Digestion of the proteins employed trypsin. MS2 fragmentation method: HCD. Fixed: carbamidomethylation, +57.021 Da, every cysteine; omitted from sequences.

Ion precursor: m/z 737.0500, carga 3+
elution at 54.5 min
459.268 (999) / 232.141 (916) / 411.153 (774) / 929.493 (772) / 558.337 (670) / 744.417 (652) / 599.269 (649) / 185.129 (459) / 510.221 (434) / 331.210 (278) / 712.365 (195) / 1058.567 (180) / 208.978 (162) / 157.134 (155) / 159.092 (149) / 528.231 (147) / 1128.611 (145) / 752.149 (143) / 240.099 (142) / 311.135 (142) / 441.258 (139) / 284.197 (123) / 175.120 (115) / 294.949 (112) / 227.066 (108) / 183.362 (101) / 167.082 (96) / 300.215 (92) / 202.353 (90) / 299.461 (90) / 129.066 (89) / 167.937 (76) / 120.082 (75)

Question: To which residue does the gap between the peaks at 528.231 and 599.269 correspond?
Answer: The spacing of 71.038 matches alanine (A), whose residue mass is 71.037.

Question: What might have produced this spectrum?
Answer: [Acetyl]-SDPSVALLQQAQGQWVQVGR
Certainty: confident, 99%

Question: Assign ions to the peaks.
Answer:
mz,ion
175.120,y1
232.141,y2
331.210,y3
459.268,y4
558.337,y5
744.417,y6
929.493,y8
528.231,b5
599.269,b6
441.258,y4-18
227.066,b2-18
411.153,b4-18
510.221,b5-18
157.134,int(AL-28)
185.129,int(AL)
284.197,int(VAL)
159.092,Imm-W